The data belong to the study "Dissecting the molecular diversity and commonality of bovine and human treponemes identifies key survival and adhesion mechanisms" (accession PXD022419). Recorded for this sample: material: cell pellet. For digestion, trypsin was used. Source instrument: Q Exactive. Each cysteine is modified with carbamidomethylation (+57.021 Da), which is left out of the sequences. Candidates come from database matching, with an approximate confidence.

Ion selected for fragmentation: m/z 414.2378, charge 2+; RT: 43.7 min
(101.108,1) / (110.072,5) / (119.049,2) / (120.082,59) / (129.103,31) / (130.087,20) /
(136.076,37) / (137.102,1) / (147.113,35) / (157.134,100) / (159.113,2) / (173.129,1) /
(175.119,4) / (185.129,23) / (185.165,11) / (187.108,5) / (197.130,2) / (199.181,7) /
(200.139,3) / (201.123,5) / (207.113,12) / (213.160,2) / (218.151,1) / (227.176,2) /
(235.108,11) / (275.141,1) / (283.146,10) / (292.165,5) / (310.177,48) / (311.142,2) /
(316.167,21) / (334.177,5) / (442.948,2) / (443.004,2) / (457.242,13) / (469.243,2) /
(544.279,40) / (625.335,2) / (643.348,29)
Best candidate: ALVSFYK 99%
Precursor error: +2.6 ppm
Explained intensity: 93%
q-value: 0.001
Protein match: Peptidyl-tRNA hydrolase (pth, A0A0B7GQX5)
Neutral mass: 826.461 Da
Interpreted peaks: [(157.134, "a2"), (120.082, "imm F"), (310.177, "y2"), (544.279, "y4"), (136.076, "imm Y"), (147.113, "y1"), (129.103, "y1-H2O"), (643.348, "y5"), (185.129, "b2"), (316.167, "internal VSF-H2O"), (130.087, "y1-NH3"), (457.242, "y3"), (207.113, "internal SF-CO"), (235.108, "internal SF"), (185.165, "internal LV-CO"), (283.146, "internal FY-CO"), (187.108, "internal VS"), (334.177, "internal VSF"), (292.165, "y2-H2O"), (311.142, "internal FY"), (159.113, "internal VS-CO"), (625.335, "y5-H2O"), (213.160, "internal LV"), (101.108, "imm K")]